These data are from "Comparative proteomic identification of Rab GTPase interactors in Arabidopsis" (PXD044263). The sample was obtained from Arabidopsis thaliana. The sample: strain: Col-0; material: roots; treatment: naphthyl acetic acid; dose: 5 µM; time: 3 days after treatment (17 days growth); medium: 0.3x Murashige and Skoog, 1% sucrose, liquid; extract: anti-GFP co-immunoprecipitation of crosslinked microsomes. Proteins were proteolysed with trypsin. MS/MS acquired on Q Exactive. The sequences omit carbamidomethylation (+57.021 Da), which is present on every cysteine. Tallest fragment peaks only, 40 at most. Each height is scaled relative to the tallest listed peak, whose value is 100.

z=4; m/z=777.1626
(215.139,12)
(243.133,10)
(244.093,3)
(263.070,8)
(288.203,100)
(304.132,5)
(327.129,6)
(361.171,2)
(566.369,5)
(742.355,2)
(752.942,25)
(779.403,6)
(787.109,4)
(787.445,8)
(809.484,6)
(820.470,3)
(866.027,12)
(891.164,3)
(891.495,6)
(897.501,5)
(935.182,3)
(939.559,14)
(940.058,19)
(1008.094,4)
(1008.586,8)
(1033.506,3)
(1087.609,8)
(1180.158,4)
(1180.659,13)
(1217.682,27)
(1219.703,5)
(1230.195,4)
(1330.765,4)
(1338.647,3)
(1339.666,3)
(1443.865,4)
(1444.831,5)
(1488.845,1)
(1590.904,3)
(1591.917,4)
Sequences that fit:
- GVM(+15.99)DQTVGEGTHFLIPILQRPHIFDIR, probable
Theoretical neutral mass: 3104.6230 Da
Error: -0.5 ppm
Share of listed intensity explained: 61%
Backbone bonds with an ion: 9 of 26
Neutral mass: 3104.621 Da
Ion assignments:
(215.139,12) = none
(243.133,10) = none
(244.093,3) = int(DQ)
(263.070,8) = int(M(+15.99)D)
(288.203,100) = y2
(304.132,5) = b3
(327.129,6) = none
(361.171,2) = none
(566.369,5) = none
(742.355,2) = none
(752.942,25) = y12(2+)
(779.403,6) = none
(787.109,4) = y20(3+)
(787.445,8) = y20(3+)+i
(809.484,6) = y13(2+)
(820.470,3) = none
(866.027,12) = y14(2+)
(891.164,3) = none
(891.495,6) = none
(897.501,5) = y7
(935.182,3) = none
(939.559,14) = y15(2+)
(940.058,19) = y15(2+)+i
(1008.094,4) = y16(2+)
(1008.586,8) = y16(2+)+i
(1033.506,3) = none
(1087.609,8) = none
(1180.158,4) = y20(2+)
(1180.659,13) = none
(1217.682,27) = none
(1219.703,5) = none
(1230.195,4) = none
(1330.765,4) = none
(1338.647,3) = none
(1339.666,3) = none
(1443.865,4) = none
(1444.831,5) = none
(1488.845,1) = none
(1590.904,3) = none
(1591.917,4) = none